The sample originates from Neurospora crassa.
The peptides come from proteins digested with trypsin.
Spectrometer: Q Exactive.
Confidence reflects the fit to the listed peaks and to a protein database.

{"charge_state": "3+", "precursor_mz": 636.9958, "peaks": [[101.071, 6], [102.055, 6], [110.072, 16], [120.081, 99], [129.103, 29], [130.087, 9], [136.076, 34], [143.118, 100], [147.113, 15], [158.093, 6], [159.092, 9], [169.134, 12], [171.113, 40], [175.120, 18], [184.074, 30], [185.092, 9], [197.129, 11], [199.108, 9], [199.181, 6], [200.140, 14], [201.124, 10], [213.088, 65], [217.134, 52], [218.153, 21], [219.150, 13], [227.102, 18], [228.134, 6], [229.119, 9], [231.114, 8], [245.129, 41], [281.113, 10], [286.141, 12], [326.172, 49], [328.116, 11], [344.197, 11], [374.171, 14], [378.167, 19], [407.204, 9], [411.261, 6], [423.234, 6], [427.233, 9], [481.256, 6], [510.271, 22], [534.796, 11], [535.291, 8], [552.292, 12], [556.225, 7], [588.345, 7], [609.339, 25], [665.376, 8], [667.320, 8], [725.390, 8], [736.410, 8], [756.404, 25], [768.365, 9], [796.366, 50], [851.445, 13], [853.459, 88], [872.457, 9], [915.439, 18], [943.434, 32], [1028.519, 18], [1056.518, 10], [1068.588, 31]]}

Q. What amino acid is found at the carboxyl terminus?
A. Residue: arginine (R).

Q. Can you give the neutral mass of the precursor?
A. With 1.00728 as the proton mass, (m/z − 1.00728) × 3 = 1907.966 Da.

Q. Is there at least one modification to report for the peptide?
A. Modifications to report: none.

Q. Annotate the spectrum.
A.
Imm-E: 102.055
Imm-F: 120.081
Imm-Y: 136.076
y1-NH3: 158.093
y1: 175.120
internal-PFV: 344.197
b3: 407.204
y3: 423.234
y7²⁺: 427.233
y4: 510.271
y5: 609.339
b5: 667.320
y6: 756.404
a6: 768.365
b6: 796.366
y7: 853.459
a7: 915.439
b7: 943.434
a8: 1028.519
b8: 1056.518

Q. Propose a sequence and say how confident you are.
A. SRYPYEFLPFVSFTR (confidence 0.99)

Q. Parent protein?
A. Nucleoporin NUP188 (NCU00199, Q7RXM6), residues 598 to 612.

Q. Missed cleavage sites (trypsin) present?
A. Missed sites: 1, after R2.

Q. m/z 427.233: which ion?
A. Peak m/z 427.233 -> y7²⁺: the last 7 residues (PFVSFTR), charge 2+.